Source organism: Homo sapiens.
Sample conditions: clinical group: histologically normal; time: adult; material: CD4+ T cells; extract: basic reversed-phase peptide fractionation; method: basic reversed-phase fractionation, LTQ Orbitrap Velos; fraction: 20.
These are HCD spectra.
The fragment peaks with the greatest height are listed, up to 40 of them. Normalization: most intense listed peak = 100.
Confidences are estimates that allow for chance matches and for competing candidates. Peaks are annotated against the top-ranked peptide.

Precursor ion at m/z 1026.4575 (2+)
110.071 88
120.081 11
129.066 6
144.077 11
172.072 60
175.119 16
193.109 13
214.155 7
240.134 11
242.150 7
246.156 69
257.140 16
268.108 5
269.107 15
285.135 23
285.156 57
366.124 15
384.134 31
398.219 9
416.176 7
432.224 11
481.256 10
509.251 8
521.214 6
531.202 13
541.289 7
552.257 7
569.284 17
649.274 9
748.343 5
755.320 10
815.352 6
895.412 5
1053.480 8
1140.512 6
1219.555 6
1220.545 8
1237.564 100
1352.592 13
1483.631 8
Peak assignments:
- 175.119: y1 +R
- 246.156: y2 +A
- 521.214: y4 +C[Carbamidomethyl]D
- 649.274: y5 +Q
- 748.343: y6 +V
- 895.412: y7 +F
- 1053.480: y9 +GT
- 1140.512: y10 +S
- 1237.564: y11 +P
- 1352.592: y12 +D
- 1483.631: y13 +M
- 172.072: b1 +[Carbamyl]-Q
- 285.156: b2 +L
- 432.224: b3 +F
- 569.284: b4 +H
- 815.352: b6 +MD
- 1219.555: y11-18
- 1220.545: y11-17
- 552.257: b4-17
- 144.077: a1
- 541.289: a4
- 257.140: int(FH-28)
- 269.107: int(HM)
- 285.135: int(FH)
- 384.134: int(HMD)
- 398.219: int(LFH)
- 416.176: int(FHM)
- 531.202: int(FHMD)
- 110.071: imm. H
- 120.081: imm. F
Shortlist: {"[Carbamyl]-QLFHMDPSGTFVQC[Carbamidomethyl]DAR": "high"}
Chemical formula: C87H130N26O28S2
Theoretical neutral mass: 2050.8989 Da
Error: +0.7 ppm
Bond coverage: 14 of 16
Protein match: Proteasome subunit alpha type-5 (PSMA5, P28066)
Location: 152-168
Protein's organism: Homo sapiens
Neutral mass: 2050.900 Da